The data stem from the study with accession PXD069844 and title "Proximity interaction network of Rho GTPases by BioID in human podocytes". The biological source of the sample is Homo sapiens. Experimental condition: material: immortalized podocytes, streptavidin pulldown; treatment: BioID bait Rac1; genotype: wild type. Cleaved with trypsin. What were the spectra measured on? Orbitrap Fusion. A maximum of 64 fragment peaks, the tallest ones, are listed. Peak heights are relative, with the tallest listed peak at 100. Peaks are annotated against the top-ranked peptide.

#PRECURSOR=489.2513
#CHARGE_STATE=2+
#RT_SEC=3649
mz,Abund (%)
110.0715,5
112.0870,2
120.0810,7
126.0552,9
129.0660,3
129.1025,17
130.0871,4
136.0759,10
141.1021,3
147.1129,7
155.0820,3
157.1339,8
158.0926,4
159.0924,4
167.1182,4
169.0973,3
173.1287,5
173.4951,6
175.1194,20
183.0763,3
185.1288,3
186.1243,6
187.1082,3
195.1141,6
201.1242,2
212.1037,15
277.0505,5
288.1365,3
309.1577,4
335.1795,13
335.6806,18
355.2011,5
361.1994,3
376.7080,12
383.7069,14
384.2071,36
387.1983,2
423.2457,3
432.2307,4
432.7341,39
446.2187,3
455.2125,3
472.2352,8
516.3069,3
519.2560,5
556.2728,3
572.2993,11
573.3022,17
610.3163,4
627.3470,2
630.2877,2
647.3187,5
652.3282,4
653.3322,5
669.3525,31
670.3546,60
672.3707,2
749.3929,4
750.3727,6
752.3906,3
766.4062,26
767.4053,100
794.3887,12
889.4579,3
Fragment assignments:
175.1194 y1+ +R
361.1994 y2+ +W
572.2993 y4+ +PN
669.3525 y5+ +P
335.1795 y5++
766.4062 y6+ +P
383.7069 y6++
432.2307 y7++ +P
212.1037 b3+ +GGP
309.1577 b4+ +P
158.0926 y1-NH3+
652.3282 y5-NH3+
112.0870 imm R-NH3
159.0924 imm W
Proposed peptide: GGPPPPNWR
How sure: 0.99
Mods: none
Mass error: +0.2 ppm
Share of listed intensity explained: 24%
Bond coverage: 6 of 8
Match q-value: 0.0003
Organism: Homo sapiens
Observed mass: 976.488 Da
Order taken from the database: P6-N7